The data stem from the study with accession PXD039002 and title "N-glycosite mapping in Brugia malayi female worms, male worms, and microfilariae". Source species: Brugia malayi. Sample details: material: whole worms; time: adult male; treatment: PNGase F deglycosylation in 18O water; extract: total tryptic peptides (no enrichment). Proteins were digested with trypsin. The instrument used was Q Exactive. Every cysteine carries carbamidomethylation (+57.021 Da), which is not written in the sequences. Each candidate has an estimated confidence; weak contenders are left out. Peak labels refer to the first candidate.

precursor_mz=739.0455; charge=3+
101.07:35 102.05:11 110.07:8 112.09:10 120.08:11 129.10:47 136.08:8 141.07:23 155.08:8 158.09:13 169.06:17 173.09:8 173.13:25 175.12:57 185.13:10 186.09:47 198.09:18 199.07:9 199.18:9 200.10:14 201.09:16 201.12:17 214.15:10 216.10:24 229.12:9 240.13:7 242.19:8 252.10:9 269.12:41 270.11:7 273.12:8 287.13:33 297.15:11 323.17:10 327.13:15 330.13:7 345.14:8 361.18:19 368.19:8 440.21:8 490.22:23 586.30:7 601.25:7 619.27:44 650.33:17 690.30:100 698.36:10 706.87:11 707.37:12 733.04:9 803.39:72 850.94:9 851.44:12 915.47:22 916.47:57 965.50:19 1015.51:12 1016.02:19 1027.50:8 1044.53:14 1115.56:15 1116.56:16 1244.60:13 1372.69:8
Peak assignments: y1 175.12; y3 361.18; y4 490.22; y5 619.27; y6 690.30; y7 803.39; y8 916.47; y9 1044.53; y10 1115.56; y11 1244.60; y12 1372.69; y15(2+) 850.94; y16(2+) 915.47; y18(2+) 1015.51; b2 186.09; b3 287.13; b11(2+) 586.30; b12(2+) 650.33; b13(2+) 706.87; y2-NH3 273.12; y5-H2O 601.25; y9-NH3 1027.50; b2-NH3 169.06; b3-H2O 269.12; b3-NH3 270.11; b4-H2O 368.19; b13-NH3(2+) 698.36; a2 158.09; precursor-H2O(3+) 733.04; int EA-CO 173.09; int TV-CO 173.13; int LA 185.13; int NT-H2O 198.09; int AQ 200.10; int EA 201.09; int TV 201.12; int NT 216.10; int VE 229.12; int LK 242.19; int ESQ-H2O 327.13; int AEE 330.13; int ESQ 345.14; immonium Q 101.07; immonium E 102.05; immonium R-NH3 112.09; b13(2+) M+1 707.37; y15(2+) M+1 851.44; y18(2+) M+1 1016.02; y10 M+1 1116.56
Peptide: ANTVESQLKEAQLLAEEADR
Est. probability: 0.99
Mods: none; Elemental formula: C92H155N27O36; Calculated mass: 2214.1128 Da; Mass error: +0.8 ppm; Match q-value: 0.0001; Neutral mass: 2214.115 Da